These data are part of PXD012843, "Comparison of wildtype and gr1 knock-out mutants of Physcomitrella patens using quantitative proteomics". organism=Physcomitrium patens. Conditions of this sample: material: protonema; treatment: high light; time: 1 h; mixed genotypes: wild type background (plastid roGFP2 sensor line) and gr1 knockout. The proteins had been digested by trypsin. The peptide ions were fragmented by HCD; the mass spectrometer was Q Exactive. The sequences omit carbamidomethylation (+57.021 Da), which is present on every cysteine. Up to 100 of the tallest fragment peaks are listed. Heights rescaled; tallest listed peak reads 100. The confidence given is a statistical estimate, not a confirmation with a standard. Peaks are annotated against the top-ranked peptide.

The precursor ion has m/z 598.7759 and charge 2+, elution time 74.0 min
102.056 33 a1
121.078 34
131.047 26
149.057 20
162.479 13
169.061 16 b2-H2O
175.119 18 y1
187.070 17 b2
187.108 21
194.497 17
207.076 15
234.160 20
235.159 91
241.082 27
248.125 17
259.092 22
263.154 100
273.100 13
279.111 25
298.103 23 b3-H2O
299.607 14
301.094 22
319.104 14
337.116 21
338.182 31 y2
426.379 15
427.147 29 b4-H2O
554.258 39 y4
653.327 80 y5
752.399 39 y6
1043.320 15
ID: EGEEVVSEYR
How sure: 0.99
Also possible: none found
Mods: none | Calculated mass: 1195.5357 Da | Precursor mass error: +1.3 ppm | Matched intensity: 37% | Bonds covered: 6 of 9 | Species: Physcomitrium patens | Observed mass: 1195.537 Da | Order not fixed by the main ion series: E1-G2, S7-E8